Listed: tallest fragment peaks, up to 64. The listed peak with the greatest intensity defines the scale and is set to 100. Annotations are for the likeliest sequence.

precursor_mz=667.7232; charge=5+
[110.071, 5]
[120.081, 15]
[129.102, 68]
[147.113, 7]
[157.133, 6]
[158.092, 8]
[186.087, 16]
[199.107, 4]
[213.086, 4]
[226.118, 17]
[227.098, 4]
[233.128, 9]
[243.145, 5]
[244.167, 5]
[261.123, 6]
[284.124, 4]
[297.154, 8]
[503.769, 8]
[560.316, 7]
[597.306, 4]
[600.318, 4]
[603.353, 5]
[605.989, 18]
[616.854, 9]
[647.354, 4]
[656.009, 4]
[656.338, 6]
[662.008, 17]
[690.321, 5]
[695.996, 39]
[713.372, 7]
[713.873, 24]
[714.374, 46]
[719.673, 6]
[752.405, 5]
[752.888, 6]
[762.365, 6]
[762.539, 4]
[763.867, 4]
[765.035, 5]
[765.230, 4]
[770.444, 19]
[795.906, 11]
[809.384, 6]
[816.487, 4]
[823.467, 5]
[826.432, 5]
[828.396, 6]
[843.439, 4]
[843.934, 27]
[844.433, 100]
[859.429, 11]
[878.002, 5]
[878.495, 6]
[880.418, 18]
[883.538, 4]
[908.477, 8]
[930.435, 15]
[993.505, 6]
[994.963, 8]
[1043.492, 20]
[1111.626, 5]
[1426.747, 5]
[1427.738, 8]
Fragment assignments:
  110.071 imm(H)
  120.081 imm(F)
  129.102 y1-H2O
  147.113 y1
  199.107 b2-NH3
  284.124 PDA internal
  597.306 b5
  647.354 y5
  695.996 y18+++
  719.673 y19+++
  762.365 y6
  763.867 y13++
  809.384 b7
  828.396 y14++
  859.429 y7
  880.418 b8
  930.435 y16++
  993.505 b9
  994.963 y17++
  1043.492 y18++
Best candidate: SKFFSPDALANAPEGFECLDAKHPDWKGEK
Assignment confidence: 90%
Modified residues: none; Molecular formula: C151H220N38O46S; Calculated mass: 3333.5765 Da; Error: +0.9 ppm; Backbone bonds with an ion: 14 of 29; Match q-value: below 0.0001; Organism: Akkermansia muciniphila; Observed mass: 3333.580 Da; Order not shown by the fragments: S1-S5, P6-D7, A10-N11, G15-F16, C18-H23, W26-E29

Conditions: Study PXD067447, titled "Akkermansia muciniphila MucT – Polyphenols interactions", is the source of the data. Species of origin: Akkermansia muciniphila ATCC BAA-835. Conditions of this sample: strain: MucT (ATCC BAA-835); material: cells; medium: basal medium; treatment: vehicle control; time: 12 h. Digest: trypsin. Tandem mass spectra were obtained on Orbitrap Exploris 480 by means of HCD fragmentation.